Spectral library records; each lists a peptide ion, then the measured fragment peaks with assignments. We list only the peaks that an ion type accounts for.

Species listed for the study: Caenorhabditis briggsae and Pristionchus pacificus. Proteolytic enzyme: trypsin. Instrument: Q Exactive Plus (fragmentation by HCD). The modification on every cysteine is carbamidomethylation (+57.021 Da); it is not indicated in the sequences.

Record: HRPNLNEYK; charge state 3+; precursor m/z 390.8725
> 84.045 / 12 Imm-E-H2O
> 84.081 / 72 Imm-K-NH3
> 86.097 / 62 Imm-L/I
> 87.056 / 12 Imm-N
> 102.056 / 21 Imm-E
> 110.072 / 43 Imm-H
> 129.102 / 100 y1-H2O
> 130.087 / 45 y1-NH3
> 136.076 / 92 Imm-Y
> 147.113 / 53 y1
> 147.587 / 11 b2²⁺
> 253.135 / 6 b4²⁺
> 277.140 / 8 b2-NH3
> 294.168 / 10 b2
> 309.677 / 7 b5²⁺
> 310.176 / 37 y2
> 366.699 / 46 b6²⁺
> 384.869 / 7 parent-H2O³⁺
> 385.200 / 12 parent-NH3³⁺
> 422.707 / 10 b7-NH3²⁺
> 431.220 / 86 b7²⁺
> 504.240 / 5 b8-NH3²⁺
> 517.276 / 8 y8²⁺
> 618.344 / 7 b5
> 732.392 / 12 b6
> 861.437 / 15 b7
Match probability: 0.99

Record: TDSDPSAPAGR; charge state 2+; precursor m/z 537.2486
> 129.066 / 5 internal AG
> 175.119 / 3 y1
> 185.056 / 2 internal DS-H2O
> 185.092 / 3 internal PS
> 189.087 / 25 a2
> 199.071 / 2 b2-H2O
> 203.066 / 5 internal DS
> 217.082 / 70 b2
> 238.116 / 2 internal PSA-H2O
> 256.130 / 2 internal PSA
> 286.104 / 5 b3-H2O
> 304.114 / 9 b3
> 318.094 / 3 internal DSD
> 319.176 / 2 y7-H2O²⁺
> 328.180 / 59 y7²⁺
> 385.695 / 2 y8²⁺
> 400.230 / 27 y4
> 401.130 / 12 b4-H2O
> 419.141 / 20 b4
> 420.204 / 3 y9-H2O²⁺
> 471.268 / 8 y5
> 558.299 / 14 y6
> 637.341 / 3 y7-H2O
> 655.353 / 100 y7
> 656.255 / 2 b7-H2O
> 674.263 / 4 b7
> 770.380 / 9 y8
> 857.411 / 19 y9
> 972.431 / 2 y10
Match probability: 0.99